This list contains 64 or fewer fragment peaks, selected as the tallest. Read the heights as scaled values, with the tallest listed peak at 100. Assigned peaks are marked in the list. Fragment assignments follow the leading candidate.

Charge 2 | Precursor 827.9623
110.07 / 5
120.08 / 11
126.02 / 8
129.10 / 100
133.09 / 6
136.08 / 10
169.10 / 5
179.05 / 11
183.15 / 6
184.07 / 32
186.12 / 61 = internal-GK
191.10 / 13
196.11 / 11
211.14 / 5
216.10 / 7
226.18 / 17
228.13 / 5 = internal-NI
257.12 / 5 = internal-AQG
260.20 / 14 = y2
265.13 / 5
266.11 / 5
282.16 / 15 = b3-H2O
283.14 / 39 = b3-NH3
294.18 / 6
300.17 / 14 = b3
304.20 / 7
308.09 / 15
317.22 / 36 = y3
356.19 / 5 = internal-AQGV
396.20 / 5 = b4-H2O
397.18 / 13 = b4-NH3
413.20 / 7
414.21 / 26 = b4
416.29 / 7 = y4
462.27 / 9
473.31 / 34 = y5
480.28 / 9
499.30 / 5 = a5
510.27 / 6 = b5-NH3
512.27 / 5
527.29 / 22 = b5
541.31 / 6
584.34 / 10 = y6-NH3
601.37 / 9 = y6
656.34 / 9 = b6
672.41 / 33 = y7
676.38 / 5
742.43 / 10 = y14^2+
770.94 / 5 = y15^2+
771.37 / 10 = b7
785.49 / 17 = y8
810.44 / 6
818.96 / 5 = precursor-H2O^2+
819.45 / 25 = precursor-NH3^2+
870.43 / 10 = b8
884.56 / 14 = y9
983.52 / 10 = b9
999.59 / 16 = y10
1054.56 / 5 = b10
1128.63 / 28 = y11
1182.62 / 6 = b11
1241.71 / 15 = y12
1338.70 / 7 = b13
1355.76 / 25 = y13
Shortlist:
  NGKNIEDVIAQGVGKL: 99%
Modified residues: none | Molecular formula: C71H123N21O24 | Precursor mass error: +3.1 ppm | Order not fixed by the main ion series: K15-L16

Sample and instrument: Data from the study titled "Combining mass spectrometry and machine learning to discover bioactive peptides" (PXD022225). Species: Mus musculus. Peptidome map of seven metabolically active mouse tissues (liver, muscle, ileum, brain, pancreas, epididymal and subcutaneous fat) from four diabetes-research mouse groups: leptin receptor-deficient db/db versus db/+ on C57BL/KS, and C57BL/6J on low-fat versus high-fat diet, with 12 animals per group. The data were used to train a machine learning model that ranks candidate bioactive peptides, some of which were then tested for function. Sample details: material: liver; strain: C57BL/KS; genotype: Lepr db/+; health: lean control; time: age 15 weeks. Peptides analyzed as is, no protease digest. Precursors were fragmented using HCD.